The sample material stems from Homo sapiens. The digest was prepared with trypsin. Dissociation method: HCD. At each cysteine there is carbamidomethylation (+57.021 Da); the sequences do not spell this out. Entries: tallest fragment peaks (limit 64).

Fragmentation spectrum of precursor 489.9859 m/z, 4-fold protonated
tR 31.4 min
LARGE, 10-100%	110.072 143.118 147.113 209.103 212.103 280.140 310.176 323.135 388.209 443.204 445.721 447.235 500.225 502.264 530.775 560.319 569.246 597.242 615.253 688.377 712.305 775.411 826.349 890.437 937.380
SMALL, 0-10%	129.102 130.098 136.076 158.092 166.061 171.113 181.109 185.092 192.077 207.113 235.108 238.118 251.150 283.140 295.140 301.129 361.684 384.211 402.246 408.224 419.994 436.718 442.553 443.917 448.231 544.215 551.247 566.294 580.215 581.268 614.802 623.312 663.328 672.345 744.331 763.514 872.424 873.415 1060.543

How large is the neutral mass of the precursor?
Take the m/z, subtract 1.00728, multiply what remains by 4, and you get 1955.914 Da.

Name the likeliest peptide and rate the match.
AHAYGDPNAGLN(deam)SQLHYK (very high)

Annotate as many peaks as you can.
- imm H, 110.07
- y1-H2O, 129.10
- imm Y, 136.08
- GL-CO internal, 143.12
- y1, 147.11
- GL internal, 171.11
- a2, 181.11
- AY-CO internal, 207.11
- b2, 209.10
- PN internal, 212.10
- AY internal, 235.11
- LH internal, 251.15
- b3, 280.14
- PNA internal, 283.14
- HY internal, 301.13
- y2, 310.18
- y6^2, 388.21
- y7-H2O^2, 436.72
- b4, 443.20
- y7^2, 445.72
- y3, 447.24
- y12^3, 448.23
- b5, 500.23
- y8^2, 502.26
- y9^2, 530.78
- y4, 560.32
- y10^2, 566.29
- b6-H2O, 597.24
- y11-NH3^2, 614.80
- b6, 615.25
- y11^2, 623.31
- y12-NH3^2, 663.33
- y5, 688.38
- b7, 712.31
- y6, 775.41
- b8, 826.35
- y7-H2O, 872.42
- y7-NH3, 873.42
- y7, 890.44
- b10-NH3, 937.38
- y9, 1060.54

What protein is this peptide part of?
Transcription factor 20 (TCF20, Q9UGU0), residues 1069 to 1086.